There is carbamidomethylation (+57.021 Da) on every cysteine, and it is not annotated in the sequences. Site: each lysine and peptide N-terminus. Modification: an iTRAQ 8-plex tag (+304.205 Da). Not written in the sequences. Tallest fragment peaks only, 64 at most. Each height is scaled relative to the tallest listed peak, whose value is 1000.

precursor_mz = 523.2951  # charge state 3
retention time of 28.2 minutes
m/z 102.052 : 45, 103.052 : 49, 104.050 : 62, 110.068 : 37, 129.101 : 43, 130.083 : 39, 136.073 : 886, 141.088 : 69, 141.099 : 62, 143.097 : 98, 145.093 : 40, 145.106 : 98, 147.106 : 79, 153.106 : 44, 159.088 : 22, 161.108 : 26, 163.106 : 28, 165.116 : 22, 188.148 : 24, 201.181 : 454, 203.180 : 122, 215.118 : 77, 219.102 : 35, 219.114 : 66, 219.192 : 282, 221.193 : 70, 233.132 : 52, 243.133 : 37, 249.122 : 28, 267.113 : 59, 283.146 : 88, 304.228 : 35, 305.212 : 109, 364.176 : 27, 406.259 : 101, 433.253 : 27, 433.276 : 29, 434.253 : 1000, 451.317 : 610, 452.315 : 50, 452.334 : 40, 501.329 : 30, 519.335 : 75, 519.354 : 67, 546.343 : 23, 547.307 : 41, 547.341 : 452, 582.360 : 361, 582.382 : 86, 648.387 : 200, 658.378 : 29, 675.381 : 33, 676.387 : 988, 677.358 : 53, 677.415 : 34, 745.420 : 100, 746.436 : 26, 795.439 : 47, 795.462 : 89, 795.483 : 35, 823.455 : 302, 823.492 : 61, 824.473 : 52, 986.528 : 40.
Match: ELEFYMK (near certain, 99%)
Monoisotopic mass: 1566.8577 Da
Precursor error: +3.7 ppm
Share of listed intensity explained: 65%
Cleavages seen: 6 of 6
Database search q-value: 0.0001
Observed mass: 1566.863 Da
Order not fixed by the main ion series: none
Identified fragments:
104.050 imm. M
136.073 imm. Y
243.133 internal LE
305.212 intact tag
406.259 a1+
434.253 b1+
451.317 y1+
519.335 a2+
547.341 b2+
582.360 y2+
648.387 a3+
658.378 b3-H2O+
676.387 b3+
745.420 y3+
795.462 a4+
823.455 b4+
986.528 b5+

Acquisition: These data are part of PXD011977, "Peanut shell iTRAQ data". The sample under study is from Arachis hypogaea. Sample conditions: run type: fraction series; material: shell; extract: high-pH reversed-phase peptide fraction; itraq channels: mixed treatment conditions. The proteins underwent trypsin digestion. Instrument of acquisition: TripleTOF 5600.